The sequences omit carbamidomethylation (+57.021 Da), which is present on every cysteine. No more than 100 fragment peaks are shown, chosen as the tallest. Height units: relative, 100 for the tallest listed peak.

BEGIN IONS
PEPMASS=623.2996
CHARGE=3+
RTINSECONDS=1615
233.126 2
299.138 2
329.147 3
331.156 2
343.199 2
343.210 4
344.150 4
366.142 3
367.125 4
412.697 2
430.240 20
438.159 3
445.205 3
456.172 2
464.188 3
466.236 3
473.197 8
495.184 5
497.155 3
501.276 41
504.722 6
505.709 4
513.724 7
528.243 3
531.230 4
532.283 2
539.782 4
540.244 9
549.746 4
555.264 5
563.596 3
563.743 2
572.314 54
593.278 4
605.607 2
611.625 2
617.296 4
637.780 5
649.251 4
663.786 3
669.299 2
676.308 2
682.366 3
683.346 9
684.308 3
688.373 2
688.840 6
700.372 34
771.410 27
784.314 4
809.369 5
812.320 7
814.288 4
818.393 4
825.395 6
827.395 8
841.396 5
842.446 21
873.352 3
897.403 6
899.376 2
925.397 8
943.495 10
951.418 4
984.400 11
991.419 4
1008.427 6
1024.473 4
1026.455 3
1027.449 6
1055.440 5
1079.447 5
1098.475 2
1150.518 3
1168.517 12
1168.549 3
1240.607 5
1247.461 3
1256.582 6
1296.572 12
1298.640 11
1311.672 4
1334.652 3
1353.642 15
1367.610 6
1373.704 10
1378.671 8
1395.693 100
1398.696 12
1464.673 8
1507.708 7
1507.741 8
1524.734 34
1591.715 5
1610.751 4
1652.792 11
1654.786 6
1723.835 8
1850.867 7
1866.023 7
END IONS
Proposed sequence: GSAQEPGYLTAAQAASAPR, carrying a sodium ion in place of a proton (+21.982 Da) at an undetermined site
Posterior probability: 90%
Other contenders: -
Source protein: TonB-dependent receptor (CCNA_01859, A0A0H3C8C8)
Protein positions: 248-266
Species: Caulobacter vibrioides
Fragment annotation: 343.210 [y3], 344.150 [b4], 430.240 [y4], 438.159 [int. SAQE[+21.9819]], 495.184 [b5], 501.276 [y5], 572.314 [y6], 617.296 [precursor-H2O+++], 649.251 [b7], 682.366 [y7-H2O], 683.346 [y7-NH3], 700.372 [y7], 771.410 [y8], 812.320 [b8], 818.393 [y16-NH3++], 842.446 [y9], 897.403 [a9], 925.397 [b9], 943.495 [y10], 1008.427 [b10-H2O], 1026.455 [b10], 1150.518 [b12-H2O], 1168.517 [b12], 1296.572 [b13], 1367.610 [b14], 1373.704 [y14], 1524.734 [y15], 1652.792 [y16], 1723.835 [y17]

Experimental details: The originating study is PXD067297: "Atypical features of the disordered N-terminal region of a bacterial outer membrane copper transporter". Organism(s): Caulobacter vibrioides NA1000. Sample details: strain: NA1000; medium: PYE. Proteins were subjected to digestion with trypsin. Data were collected on timsTOF Pro.